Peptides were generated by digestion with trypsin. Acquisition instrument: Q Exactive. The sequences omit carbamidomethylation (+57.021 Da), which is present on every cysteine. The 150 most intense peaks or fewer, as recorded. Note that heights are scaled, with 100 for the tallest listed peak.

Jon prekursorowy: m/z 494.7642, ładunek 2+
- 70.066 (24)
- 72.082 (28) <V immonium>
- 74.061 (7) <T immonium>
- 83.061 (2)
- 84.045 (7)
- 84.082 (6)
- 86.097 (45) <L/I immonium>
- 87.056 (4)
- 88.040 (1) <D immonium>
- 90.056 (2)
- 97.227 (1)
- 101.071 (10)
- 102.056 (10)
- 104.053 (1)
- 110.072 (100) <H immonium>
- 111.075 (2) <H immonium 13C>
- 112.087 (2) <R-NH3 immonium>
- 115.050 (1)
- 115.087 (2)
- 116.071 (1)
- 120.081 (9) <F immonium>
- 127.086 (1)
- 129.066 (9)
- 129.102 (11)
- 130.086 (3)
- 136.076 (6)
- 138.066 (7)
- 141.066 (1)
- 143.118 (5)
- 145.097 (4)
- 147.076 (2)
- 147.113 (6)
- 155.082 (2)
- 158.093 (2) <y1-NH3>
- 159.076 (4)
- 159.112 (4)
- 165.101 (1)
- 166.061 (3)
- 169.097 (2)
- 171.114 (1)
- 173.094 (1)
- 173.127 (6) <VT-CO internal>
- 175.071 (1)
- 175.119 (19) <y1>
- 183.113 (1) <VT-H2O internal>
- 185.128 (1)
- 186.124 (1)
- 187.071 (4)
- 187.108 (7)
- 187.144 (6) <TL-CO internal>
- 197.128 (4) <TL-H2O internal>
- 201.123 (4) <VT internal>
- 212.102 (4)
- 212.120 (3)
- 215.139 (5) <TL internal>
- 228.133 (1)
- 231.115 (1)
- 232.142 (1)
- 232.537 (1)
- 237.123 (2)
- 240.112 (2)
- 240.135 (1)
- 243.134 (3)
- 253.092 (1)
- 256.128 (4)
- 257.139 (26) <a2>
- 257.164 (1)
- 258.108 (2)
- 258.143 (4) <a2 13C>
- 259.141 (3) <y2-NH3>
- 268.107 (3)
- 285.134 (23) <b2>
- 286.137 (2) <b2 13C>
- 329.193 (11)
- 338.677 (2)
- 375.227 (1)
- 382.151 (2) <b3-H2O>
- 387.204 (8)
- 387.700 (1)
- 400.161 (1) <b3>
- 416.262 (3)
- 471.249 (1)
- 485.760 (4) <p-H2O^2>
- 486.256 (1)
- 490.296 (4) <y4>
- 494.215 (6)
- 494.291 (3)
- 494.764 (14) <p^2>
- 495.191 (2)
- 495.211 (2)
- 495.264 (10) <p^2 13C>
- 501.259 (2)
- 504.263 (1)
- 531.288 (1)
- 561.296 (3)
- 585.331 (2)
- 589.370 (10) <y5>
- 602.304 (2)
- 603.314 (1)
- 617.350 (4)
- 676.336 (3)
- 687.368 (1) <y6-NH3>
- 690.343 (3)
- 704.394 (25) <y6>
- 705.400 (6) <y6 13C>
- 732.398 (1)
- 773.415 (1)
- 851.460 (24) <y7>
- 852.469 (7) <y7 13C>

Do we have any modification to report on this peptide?
None to report.

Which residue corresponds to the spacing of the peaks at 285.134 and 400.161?
The gap comes to 115.027. The residue that fits is aspartate (D), residue mass 115.027.

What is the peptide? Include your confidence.
HFDVTLTR
Match confidence: very high

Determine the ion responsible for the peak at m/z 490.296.
That peak, m/z 490.296, is y4: the last 4 residues (TLTR), charge 1+.

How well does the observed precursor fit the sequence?
Computed m/z 494.7642, giving +0.1 ppm error.

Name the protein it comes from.
Lipoprotein (MXAN_2215, Q1DA87), residues 381 to 388.

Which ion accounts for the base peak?
The signal at m/z 110.072 corresponds to H immonium, namely the immonium ion of histidine.